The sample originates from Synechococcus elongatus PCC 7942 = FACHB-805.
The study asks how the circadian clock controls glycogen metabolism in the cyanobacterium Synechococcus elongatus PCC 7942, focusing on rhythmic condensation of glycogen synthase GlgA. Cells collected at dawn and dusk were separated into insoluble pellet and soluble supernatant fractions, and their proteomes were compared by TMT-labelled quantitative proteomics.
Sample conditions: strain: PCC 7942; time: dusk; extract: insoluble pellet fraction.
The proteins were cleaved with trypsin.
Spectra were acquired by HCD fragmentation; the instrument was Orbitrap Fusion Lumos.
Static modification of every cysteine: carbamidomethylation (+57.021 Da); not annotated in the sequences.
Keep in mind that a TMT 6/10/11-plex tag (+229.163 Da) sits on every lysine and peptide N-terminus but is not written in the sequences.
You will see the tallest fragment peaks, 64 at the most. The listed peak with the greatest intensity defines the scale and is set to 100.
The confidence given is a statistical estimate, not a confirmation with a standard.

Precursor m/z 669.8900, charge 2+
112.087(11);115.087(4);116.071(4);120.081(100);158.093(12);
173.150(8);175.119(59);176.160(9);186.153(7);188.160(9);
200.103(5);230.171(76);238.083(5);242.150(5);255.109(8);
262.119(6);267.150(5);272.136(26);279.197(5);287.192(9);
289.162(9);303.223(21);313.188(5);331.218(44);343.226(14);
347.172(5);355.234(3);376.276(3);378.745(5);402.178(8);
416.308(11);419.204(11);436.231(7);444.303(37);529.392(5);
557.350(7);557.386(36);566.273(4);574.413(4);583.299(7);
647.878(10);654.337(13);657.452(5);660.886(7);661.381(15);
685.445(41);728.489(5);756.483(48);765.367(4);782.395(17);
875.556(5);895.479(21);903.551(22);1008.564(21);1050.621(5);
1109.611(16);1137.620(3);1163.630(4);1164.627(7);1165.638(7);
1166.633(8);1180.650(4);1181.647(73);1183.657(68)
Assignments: 112.087 = immonium R-NH3 | 120.081 = immonium F | 158.093 = y1-NH3 | 175.119 = y1 | 200.103 = QA internal | 230.171 = whole tag | 242.150 = LQ internal | 262.119 = FN internal | 272.136 = y2-NH3 | 289.162 = y2 | 303.223 = a1 | 313.188 = LQA internal | 331.218 = b1 | 347.172 = QAF internal | 355.234 = LLQ internal | 416.308 = a2 | 419.204 = y3-NH3 | 436.231 = y3 | 444.303 = b2 | 529.392 = a3 | 557.386 = b3 | 566.273 = y4-NH3 | 583.299 = y4 | 654.337 = y5 | 657.452 = a4 | 660.886 = precursor-H2O^2 | 661.381 = precursor-NH3^2 | 685.445 = b4 | 728.489 = a5 | 756.483 = b5 | 765.367 = y6-NH3 | 782.395 = y6 | 875.556 = a6 | 895.479 = y7 | 903.551 = b6 | 1008.564 = y8 | 1050.621 = b7
Rank 1: TLLQAFFNR
Match confidence: 0.99
Modifications: only the fixed ones | Monoisotopic mass: 1337.7659 Da | Error: -0.3 ppm | Specificity: one end was not made by the enzyme | Order taken from the database: none